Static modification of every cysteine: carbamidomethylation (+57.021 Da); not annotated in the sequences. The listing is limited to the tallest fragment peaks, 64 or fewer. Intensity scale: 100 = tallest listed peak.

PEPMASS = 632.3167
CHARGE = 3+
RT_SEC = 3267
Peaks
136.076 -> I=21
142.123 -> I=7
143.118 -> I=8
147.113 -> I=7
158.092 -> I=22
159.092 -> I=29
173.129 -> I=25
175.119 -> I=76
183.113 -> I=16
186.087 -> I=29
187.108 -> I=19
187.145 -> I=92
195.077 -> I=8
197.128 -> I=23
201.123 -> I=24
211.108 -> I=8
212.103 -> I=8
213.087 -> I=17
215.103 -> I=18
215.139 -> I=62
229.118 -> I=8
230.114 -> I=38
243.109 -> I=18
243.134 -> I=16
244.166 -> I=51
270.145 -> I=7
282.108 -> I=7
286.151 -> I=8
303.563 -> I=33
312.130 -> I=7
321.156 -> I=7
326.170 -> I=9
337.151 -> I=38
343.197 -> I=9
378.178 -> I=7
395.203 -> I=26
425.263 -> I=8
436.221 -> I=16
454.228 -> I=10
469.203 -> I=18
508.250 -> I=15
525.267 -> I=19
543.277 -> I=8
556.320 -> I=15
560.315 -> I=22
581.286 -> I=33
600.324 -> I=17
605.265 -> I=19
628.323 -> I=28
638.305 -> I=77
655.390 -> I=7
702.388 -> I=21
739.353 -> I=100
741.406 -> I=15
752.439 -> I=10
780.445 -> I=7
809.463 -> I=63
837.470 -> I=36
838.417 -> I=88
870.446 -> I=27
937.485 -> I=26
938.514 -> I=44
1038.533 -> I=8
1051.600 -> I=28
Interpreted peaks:
175.12  y1 +R
395.20  y3 +GY
581.29  y4 +W
638.31  y5 +G
739.35  y6 +T
838.42  y7 +V
937.49  y8 +V
1038.53  y9 +T
243.13  b2 +EL
543.28  b5 +TQA
158.09  y1-NH3
321.16  y2-NH3
378.18  y3-NH3
326.17  b3-H2O
454.23  b4-H2O
525.27  b5-H2O
215.14  a2
173.13  int TV-CO
183.11  int TV-H2O
186.09  int GQ
201.12  int TV
212.10  int TQ-H2O
230.11  int TQ
343.20  int LTQ
136.08  imm. Y
159.09  imm. W
Sequence: ELTQAGQETVVTGWGYR
Confidence in the match: very high
Formula: C83H127N23O28
Calculated monoisotopic mass: 1893.9221 Da
Matched intensity: 50%
Backbone bonds with an ion: 10 of 16
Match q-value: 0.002
From protein: Vitamin K-dependent protein C (PROC, Q28380)
Protein positions: 56-72
Observed mass: 1893.928 Da

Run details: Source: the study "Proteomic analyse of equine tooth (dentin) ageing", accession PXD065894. The origin of the sample is Equus caballus. Sample conditions: material: dentin. Proteolysis was carried out with trypsin. Measured on Q Exactive HF.